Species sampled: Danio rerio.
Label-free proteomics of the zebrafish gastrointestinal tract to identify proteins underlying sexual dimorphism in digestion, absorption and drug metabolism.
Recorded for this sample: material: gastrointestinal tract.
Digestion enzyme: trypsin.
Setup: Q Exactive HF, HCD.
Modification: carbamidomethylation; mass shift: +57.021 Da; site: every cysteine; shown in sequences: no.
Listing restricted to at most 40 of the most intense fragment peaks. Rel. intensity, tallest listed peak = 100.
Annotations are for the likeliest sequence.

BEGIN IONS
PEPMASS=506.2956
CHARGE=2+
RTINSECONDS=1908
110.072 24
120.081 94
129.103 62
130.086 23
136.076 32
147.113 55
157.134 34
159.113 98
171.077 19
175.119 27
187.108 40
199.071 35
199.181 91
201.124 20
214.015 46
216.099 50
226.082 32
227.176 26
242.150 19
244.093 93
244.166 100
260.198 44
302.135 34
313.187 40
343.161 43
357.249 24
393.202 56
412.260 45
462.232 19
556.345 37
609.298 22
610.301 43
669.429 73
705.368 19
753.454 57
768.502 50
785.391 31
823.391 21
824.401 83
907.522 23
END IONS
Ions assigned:
ion	m/z
y1	147.113
y2	244.166
y3	357.249
y5	556.345
y6	669.429
y7	768.502
b2	244.093
b3	343.161
y1-H2O	129.103
y1-NH3	130.086
b2-H2O	226.082
a2	216.099
int IQA	313.187
Proposed peptide: NEVIQALPK [0.99]
Modifications: none; Calculated mass: 1010.5760 Da; Share of listed intensity explained: 38%; Cleavages seen: 6 of 8; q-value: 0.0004; From protein: Symplekin (sympk, A0A0R4I9D6); Residues: 899-907; Taxon: Danio rerio; Observed mass: 1010.577 Da